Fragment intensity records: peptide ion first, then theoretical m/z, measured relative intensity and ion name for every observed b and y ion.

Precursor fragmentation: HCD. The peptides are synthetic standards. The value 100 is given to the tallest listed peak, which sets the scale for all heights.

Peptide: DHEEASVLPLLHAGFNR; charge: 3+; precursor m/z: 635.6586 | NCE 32
1024.569  100.0 y9
253.093  95.3 b2
701.348  84.4 y6
512.788  80.4 y9 2+
564.289  61.5 y5
881.400  49.4 b8
493.252  48.5 y4
351.178  48.5 y6 2+
814.432  38.5 y7
382.136  34.0 b3
407.720  30.0 y7 2+
175.119  25.0 y1
669.247  23.0 b6
768.316  22.8 b7
569.330  22.8 y10 2+
511.178  20.2 b4
582.215  18.2 b5
927.516  13.7 y8
826.941  12.5 y15 2+

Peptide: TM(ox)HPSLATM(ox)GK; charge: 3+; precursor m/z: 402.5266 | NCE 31
523.254  100.0 y5
452.217  94.0 y4
386.149  62.1 b3
351.170  47.7 y3
204.134  46.5 y2
570.234  36.9 b5
820.423  34.6 y8
636.339  26.2 y6
723.371  25.9 y7
285.621  22.6 b5 2+
249.090  20.1 b2
410.715  16.0 y8 2+
147.113  11.2 y1
683.318  9.4 b6
479.245  9.0 y9 2+
552.762  7.7 y10 2+
226.612  5.1 y4 2+
262.131  4.9 y5 2+
754.355  4.0 b7
483.202  2.8 b4
342.163  1.9 b6 2+
193.578  1.5 b3 2+
318.673  1.4 y6 2+
377.681  0.7 b7 2+

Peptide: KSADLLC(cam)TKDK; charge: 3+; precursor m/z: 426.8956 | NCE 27
651.313  100.0 y5
575.792  66.7 y10 2+
515.282  64.3 b5
491.282  38.0 y4
764.397  23.3 y6
402.198  20.4 b4
326.160  19.4 y5 2+
532.276  19.4 y9 2+
628.366  17.5 b6
566.787  14.9 b10 2+
262.140  12.6 y2
147.113  12.5 y1
439.244  11.8 y7 2+
496.758  11.1 y8 2+
390.235  9.1 y3
992.508  9.0 y8
382.702  8.6 y6 2+
877.481  5.7 y7
246.145  2.7 y4 2+
216.134  2.1 b2
287.171  1.6 b3
889.445  1.3 b8
258.145  1.1 b5 2+
788.397  1.0 b7
394.702  0.9 b7 2+
314.687  0.9 b6 2+

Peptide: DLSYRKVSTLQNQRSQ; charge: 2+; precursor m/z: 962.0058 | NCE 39
904.492  100.0 y15 2+
1061.533  77.0 y9
1160.602  68.9 y10
1288.697  53.1 y11
229.118  45.0 b2
316.150  29.1 b3
845.455  23.0 b14 2+
635.315  21.9 b5
760.370  18.5 y6
974.501  18.1 y8
1291.700  18.1 b11
632.311  17.6 y5
763.410  17.1 b6
873.454  16.8 y7
518.268  15.5 y4
1163.642  15.3 b10
234.108  14.0 y2
862.478  12.2 b7
147.076  11.7 y1
804.434  10.1 y13 2+
888.971  9.0 b15 2+
847.950  8.9 y14 2+
703.375  7.8 b12 2+
949.510  7.6 b8
1050.558  7.6 b9
722.903  7.1 y12 2+
1405.743  6.8 b12
1533.802  5.8 b13
644.852  5.0 y11 2+

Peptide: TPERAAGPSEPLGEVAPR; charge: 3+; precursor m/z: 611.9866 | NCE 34
628.341  100.0 y6
838.478  62.5 y8
996.474  43.2 b10
419.743  37.5 y8 2+
741.425  34.4 y7
442.277  29.8 y4
683.347  26.8 b7
175.119  16.5 y1
343.209  16.2 y3
867.432  15.6 b9
626.326  12.1 b6
571.320  11.5 y5
272.172  10.7 y2
498.741  9.6 b10 2+
547.267  9.0 b11 2+
434.220  8.9 b9 2+
199.108  8.4 b2
390.704  5.4 b8 2+
967.521  5.3 y9
555.289  5.0 b5
342.177  4.8 b7 2+
818.426  3.6 y16 2+
603.809  3.5 b12 2+
780.400  3.1 b8
484.251  2.5 b4
484.264  2.5 y9 2+